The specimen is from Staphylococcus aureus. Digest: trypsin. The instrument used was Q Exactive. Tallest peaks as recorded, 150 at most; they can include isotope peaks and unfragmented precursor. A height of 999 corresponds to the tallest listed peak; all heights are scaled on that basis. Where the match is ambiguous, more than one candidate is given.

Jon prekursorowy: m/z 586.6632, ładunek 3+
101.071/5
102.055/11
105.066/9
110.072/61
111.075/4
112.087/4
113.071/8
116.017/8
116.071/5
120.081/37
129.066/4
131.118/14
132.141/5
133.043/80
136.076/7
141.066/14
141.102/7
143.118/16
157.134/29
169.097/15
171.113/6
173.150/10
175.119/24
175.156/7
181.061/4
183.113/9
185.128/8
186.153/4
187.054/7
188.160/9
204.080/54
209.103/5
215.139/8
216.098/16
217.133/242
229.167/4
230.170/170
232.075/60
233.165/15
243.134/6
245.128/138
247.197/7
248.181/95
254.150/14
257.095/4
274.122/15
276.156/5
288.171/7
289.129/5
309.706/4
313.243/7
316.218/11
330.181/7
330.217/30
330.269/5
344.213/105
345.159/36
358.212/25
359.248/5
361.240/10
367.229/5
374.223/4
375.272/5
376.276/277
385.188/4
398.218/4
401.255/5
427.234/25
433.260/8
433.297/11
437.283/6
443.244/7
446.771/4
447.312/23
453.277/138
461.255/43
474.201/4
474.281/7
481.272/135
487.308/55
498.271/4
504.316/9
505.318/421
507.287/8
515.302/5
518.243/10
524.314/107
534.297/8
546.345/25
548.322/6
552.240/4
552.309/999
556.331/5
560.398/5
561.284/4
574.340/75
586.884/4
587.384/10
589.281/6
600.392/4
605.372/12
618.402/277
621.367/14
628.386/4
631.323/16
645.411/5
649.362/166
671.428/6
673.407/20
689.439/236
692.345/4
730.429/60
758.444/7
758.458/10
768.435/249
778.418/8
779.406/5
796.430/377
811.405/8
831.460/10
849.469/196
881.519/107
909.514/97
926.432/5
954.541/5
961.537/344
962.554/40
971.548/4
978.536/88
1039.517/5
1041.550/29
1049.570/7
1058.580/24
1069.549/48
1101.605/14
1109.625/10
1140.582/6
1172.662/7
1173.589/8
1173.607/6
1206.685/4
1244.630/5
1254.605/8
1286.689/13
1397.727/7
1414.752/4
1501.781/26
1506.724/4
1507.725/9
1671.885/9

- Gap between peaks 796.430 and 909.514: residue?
  The separation is 113.084, consistent with leucine or isoleucine (L/I) at residue mass 113.084.

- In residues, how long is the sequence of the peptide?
  11 residues.

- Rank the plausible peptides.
  (tmt)-NHAPFIC(cam)AIEK(tmt)
Match probability: 99%

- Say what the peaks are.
  102.06: immonium E
110.07: immonium H
111.08: immonium H 13C
120.08: immonium F
133.04: immonium C(cam)
141.10: internal-AP-CO
157.13: internal-AI-CO
169.10: internal-AP
185.13: internal-AI
204.08: internal-C(cam)A-CO
209.10: internal-HA
215.14: internal-IE-CO
217.13: internal-PF-CO
230.17: tag ion
232.08: internal-C(cam)A
243.13: internal-IE
245.13: internal-PF
274.12: internal-IC(cam)
309.71: y3^2+
316.22: a1
344.21: b1
345.16: internal-IC(cam)A
358.21: internal-PFI
359.25: y1-NH3
376.28: y1
453.28: a2
474.20: internal-C(cam)AIE
481.27: b2
487.31: y2-H2O
505.32: y2
518.24: internal-PFIC(cam)
524.31: a3
534.30: b3-H2O
552.31: b3
589.28: internal-PFIC(cam)A
600.39: y3-H2O
618.40: y3
621.37: a4
649.36: b4
671.43: y4-H2O
689.44: y4
768.44: a5
778.42: b5-H2O
779.41: b5-NH3
796.43: b5
831.46: y5-H2O
849.47: y5
881.52: a6
909.51: b6
962.55: y6
1041.55: a7
1069.55: b7
1109.63: y7
1140.58: b8
1206.69: y8

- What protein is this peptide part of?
  16S rRNA m(4)C1402 methyltranserfase (SALFYP88_00039, A0A6N2YBT7), residues 175 to 185; it is shared, with other genes numbering 7.

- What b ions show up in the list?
  b1, b2, b3, b4, b5, b6, b7 and b8.